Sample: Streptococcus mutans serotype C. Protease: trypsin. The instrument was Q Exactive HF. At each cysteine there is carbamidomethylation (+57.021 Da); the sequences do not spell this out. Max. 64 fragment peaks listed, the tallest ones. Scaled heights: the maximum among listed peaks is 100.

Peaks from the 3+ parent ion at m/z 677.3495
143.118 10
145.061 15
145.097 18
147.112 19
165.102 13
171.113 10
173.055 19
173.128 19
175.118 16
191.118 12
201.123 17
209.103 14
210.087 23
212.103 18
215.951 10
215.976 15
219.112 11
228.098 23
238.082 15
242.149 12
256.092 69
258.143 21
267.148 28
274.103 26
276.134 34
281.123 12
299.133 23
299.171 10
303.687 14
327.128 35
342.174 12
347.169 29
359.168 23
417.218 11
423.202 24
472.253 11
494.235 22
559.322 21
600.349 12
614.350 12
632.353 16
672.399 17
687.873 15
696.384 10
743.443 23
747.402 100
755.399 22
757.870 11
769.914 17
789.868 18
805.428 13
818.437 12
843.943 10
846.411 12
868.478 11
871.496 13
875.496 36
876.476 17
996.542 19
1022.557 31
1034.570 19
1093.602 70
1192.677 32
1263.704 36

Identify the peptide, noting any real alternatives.
DGTAFFQAVAFKPNFIEK 99%

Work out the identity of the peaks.
internal AV-CO (143.118), a2+ (145.061), y1+ (147.112), internal AV (171.113), b2+ (173.055), internal AF-CO (191.118), internal PN (212.103), internal AF (219.112), internal AVA (242.149), b3-H2O+ (256.092), y2-H2O+ (258.143), b3+ (274.103), internal FQ (276.134), internal QAV (299.171), b4-H2O+ (327.128), internal FQA (347.169), internal PNF (359.168), internal FFQ (423.202), internal PNFI (472.253), internal AFFQ (494.235), y11++ (632.353), y12-NH3++ (687.873), y12++ (696.384), y6+ (747.402), y13++ (769.914), y7+ (875.496), y8+ (1022.557), y9+ (1093.602), y10+ (1192.677), y11+ (1263.704)

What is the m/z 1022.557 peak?
That's y8+ at m/z 1022.557, in other words the last 8 residues (FKPNFIEK), charge 1+.

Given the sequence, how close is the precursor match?
Error -2.1 ppm vs. calculated m/z 677.3509.